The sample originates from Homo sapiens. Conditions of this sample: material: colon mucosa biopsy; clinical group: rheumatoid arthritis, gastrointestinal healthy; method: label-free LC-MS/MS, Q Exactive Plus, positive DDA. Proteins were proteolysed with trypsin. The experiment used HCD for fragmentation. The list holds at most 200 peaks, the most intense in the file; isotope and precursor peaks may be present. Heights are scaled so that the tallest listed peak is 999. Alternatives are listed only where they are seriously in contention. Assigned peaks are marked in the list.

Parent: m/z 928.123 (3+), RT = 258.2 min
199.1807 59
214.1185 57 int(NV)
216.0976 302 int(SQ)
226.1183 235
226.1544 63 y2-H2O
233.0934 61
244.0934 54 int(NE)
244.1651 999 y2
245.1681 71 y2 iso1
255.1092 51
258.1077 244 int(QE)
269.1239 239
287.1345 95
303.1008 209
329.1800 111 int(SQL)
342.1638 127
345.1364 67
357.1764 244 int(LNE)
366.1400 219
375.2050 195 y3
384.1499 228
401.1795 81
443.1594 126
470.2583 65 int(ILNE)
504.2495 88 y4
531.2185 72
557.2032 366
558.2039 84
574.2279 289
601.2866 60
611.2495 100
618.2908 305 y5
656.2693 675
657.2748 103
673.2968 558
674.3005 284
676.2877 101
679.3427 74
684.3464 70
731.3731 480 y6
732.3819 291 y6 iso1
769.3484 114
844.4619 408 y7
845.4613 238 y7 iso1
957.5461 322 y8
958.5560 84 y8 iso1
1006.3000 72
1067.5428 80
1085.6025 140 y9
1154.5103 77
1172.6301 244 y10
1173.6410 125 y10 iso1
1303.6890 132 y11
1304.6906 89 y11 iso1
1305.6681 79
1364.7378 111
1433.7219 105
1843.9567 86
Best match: [+43.0058]-MERNVLTTFSQEMSQLILNEMPK (confidence 0.99)
PTMs: carbamylation on the N-terminus | Calculated mass: 2781.3500 Da | Matched intensity: 50% | Bond coverage: 10 of 22 | Source protein: Probable ATP-dependent RNA helicase DDX60 (DDX60, Q8IY21) | Protein's organism: Homo sapiens | Neutral mass: 2781.347 Da